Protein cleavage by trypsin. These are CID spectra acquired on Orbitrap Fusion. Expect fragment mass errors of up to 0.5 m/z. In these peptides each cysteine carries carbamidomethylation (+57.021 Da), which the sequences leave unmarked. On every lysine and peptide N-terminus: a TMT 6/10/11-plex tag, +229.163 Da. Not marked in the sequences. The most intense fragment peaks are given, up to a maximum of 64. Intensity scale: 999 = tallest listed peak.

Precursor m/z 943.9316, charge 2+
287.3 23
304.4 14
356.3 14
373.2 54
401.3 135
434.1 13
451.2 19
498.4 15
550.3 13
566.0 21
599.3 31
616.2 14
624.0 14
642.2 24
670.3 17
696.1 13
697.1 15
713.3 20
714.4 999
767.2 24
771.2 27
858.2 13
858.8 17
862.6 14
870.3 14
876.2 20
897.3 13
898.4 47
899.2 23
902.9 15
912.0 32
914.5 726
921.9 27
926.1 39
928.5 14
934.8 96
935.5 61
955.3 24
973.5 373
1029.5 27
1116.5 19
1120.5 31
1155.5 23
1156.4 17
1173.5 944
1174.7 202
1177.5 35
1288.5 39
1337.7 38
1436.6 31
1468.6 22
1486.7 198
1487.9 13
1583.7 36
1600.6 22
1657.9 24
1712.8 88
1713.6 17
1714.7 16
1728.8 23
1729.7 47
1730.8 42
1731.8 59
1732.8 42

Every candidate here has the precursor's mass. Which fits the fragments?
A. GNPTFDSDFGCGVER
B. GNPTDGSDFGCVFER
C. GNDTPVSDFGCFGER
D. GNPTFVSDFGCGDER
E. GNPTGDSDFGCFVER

It is B, GNPTDGSDFGCVFER.

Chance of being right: 99%
Fragment ions: {"b1": 287.3, "a2": 373.2, "b2": 401.3, "y3": 451.2, "b4": 599.3, "b5": 714.4, "y6": 767.2, "y7": 914.5, "precursor-H2O++": 934.8, "b8-H2O": 955.3, "b8": 973.5, "y8": 1029.5, "b9": 1120.5, "y10-H2O": 1155.5, "y10": 1173.5, "b10": 1177.5, "y11": 1288.5, "b11": 1337.7, "b12": 1436.6, "y13-H2O": 1468.6, "y13": 1486.7, "b13": 1583.7, "y14": 1600.6, "b14": 1712.8, "b14 isotope": 1713.6}